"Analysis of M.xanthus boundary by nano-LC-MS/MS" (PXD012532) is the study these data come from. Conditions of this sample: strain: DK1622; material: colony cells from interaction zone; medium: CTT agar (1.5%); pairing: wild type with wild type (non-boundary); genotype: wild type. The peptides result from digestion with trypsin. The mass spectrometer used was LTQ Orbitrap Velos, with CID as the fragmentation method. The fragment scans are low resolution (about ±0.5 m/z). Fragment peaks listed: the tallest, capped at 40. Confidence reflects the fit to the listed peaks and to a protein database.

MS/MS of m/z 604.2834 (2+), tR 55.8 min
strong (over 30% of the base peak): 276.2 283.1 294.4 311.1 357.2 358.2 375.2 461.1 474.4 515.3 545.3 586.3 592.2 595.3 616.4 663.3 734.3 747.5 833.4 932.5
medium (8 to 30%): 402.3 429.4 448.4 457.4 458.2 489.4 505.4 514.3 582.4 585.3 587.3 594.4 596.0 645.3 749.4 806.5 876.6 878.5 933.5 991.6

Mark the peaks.
- 276.2: y2+ +TR
- 375.2: y3+ +V
- 474.4: y4+ +V
- 545.3: y5+ +A
- 616.4: y6+ +A
- 747.5: y7+ +M
- 876.6: y8+ +E
- 991.6: y9+ +D
- 461.1: b4+
- 592.2: b5+ +M
- 663.3: b6+ +A
- 734.3: b7+ +A
- 833.4: b8+ +V
- 932.5: b9+ +V
- 457.4: y4-NH3+
- 645.3: b6-H2O+
- 595.3: prec-H2O++
- 933.5: b9+ M+1

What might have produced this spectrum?
1. DTDEMAAVVTR: very strong, 99%

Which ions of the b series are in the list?
b4, b5, b6, b7, b8 and b9.

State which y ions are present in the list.
y2, y3, y4, y5, y6, y7, y8 and y9.

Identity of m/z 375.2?
m/z 375.2 = y3+; the last 3 residues (VTR), charge 1+.